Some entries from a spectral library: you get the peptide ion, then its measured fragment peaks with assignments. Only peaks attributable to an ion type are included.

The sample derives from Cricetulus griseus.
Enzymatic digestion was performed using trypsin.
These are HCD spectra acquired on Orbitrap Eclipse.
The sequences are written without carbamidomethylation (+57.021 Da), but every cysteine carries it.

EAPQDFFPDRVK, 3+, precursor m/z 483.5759
173.092 378 a2
183.076 90 b2-H2O
201.086 90 b2
307.683 447 y5²⁺
341.141 421 int. PQD
402.283 111 y3
416.882 557 y10³⁺
488.213 399 int. PQDF
517.306 104 y4
567.292 148 y9-H2O²⁺
567.783 169 y9-NH3²⁺
576.293 94 y9²⁺
597.331 112 y5-NH3
614.359 999 y5
624.819 308 y10²⁺
761.433 195 y6
908.492 173 y7
1023.524 193 y8
Match confidence: 99%

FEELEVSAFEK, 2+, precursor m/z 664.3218
147.112 368 y1
215.139 204 int. EL-CO
243.135 205 int. EL
249.123 999 a2
258.146 196 y2-H2O
277.118 940 b2
406.163 331 b3
423.222 211 y3
494.256 144 y4
581.291 434 y5
662.344 478 y6-H2O
680.359 376 y6
809.398 504 y7
905.434 137 b8
922.483 358 y8
923.493 380 y8+i
1051.530 820 y9
1180.578 131 y10
Match confidence: 99%

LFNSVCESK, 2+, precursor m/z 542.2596
120.081 875 F immonium
129.102 336 y1-H2O
130.086 47 y1-NH3
147.112 93 y1
202.082 30 int. NS
216.134 28 y2-H2O
233.164 991 a2
234.143 97 y2
261.159 320 b2
262.119 66 int. FN
290.080 26 int. CE
301.152 51 int. NSV
345.177 40 y3-H2O
363.189 42 y3
375.203 50 b3
377.114 35 int. CES
403.181 28 y7-H2O²⁺
444.223 34 b4-H2O
476.717 31 y8-H2O²⁺
523.216 265 y4
622.284 113 y5
709.315 291 y6
805.348 55 y7-H2O
806.332 161 y7-NH3
823.359 999 y7
953.397 72 y8-NH3
970.423 260 y8
Match confidence: 99%

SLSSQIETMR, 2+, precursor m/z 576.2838
173.128 999 a2
175.119 248 y1
201.123 361 b2
270.144 60 b3-H2O
407.209 112 y3
536.249 143 y4
649.334 181 y5
777.392 163 y6
864.422 260 y7
951.453 748 y8
Match confidence: 90%